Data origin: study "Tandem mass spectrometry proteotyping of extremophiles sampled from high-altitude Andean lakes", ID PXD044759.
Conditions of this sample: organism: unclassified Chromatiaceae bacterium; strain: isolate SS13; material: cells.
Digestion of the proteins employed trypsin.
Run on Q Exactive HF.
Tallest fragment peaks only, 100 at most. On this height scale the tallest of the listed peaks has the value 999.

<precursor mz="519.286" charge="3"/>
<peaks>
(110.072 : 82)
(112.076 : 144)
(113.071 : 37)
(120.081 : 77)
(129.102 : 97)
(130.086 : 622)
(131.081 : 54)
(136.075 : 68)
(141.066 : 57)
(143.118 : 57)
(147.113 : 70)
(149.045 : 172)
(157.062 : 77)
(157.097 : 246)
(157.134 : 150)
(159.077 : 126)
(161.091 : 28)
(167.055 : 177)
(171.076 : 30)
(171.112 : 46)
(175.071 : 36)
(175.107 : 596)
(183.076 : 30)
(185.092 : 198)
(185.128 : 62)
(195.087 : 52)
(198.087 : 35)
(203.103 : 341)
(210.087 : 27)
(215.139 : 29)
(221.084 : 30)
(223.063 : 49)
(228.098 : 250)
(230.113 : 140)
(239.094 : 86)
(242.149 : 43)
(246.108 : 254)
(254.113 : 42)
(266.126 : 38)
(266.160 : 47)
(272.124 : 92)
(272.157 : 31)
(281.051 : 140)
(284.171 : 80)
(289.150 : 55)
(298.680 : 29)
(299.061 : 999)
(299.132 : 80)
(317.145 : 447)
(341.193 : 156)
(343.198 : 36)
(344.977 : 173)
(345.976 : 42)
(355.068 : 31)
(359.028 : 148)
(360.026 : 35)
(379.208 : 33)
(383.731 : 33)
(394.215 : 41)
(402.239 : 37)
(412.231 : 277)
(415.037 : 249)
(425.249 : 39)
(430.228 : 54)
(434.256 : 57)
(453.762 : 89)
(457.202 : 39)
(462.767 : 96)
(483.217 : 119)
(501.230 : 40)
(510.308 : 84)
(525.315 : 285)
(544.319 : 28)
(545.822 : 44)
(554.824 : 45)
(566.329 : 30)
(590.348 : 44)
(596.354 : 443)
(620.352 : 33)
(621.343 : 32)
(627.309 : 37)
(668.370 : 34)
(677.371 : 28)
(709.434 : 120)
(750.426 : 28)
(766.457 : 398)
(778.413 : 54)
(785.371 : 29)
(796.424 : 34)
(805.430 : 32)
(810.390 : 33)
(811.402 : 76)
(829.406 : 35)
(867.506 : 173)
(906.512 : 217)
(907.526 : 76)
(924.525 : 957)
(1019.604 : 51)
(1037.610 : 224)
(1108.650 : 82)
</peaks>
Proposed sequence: TTSSAAIGTGLALAGHK
Reliability: high, 99%
Other contenders: n/a
Mods: none
Bond coverage: 14 of 16
Peaks accounted for:
- 110.072: imm(H)
- 129.102: y1-H2O
- 130.086: y1-NH3
- 131.081: int SA-CO
- 141.066: int SA-H2O
- 143.118: int IG-CO
- 147.113: y1
- 157.062: int SS-H2O
- 157.134: int AI-CO
- 159.077: int SA
- 171.112: int IG
- 175.071: int SS
- 175.107: a2
- 185.092: b2-H2O
- 185.128: int AI
- 195.087: int GH
- 203.103: b2
- 228.098: int SSA-H2O
- 230.113: int SAA
- 242.149: int AIG
- 246.108: int SSA
- 266.126: int AGH
- 266.160: y2-H2O
- 272.124: b3-H2O
- 284.171: y2
- 298.680: y6++
- 317.145: int SSAA
- 341.193: y3
- 343.198: int SAAI
- 379.208: int LAGH
- 383.731: y8++
- 412.231: y4
- 425.249: y9-H2O++
- 434.256: y9++
- 453.762: y10-H2O++
- 462.767: y10++
- 501.230: b6-H2O
- 510.308: y11-H2O++
- 525.315: y5
- 545.822: y12-H2O++
- 554.824: y12++
- 590.348: y13++
- 596.354: y6
- 668.370: y15-H2O++
- 677.371: y15++
- 709.434: y7
- 766.457: y8
- 829.406: b10-H2O
- 867.506: y9
- 906.512: y10-H2O
- 924.525: y10
- 1019.604: y11-H2O
- 1037.610: y11
- 1108.650: y12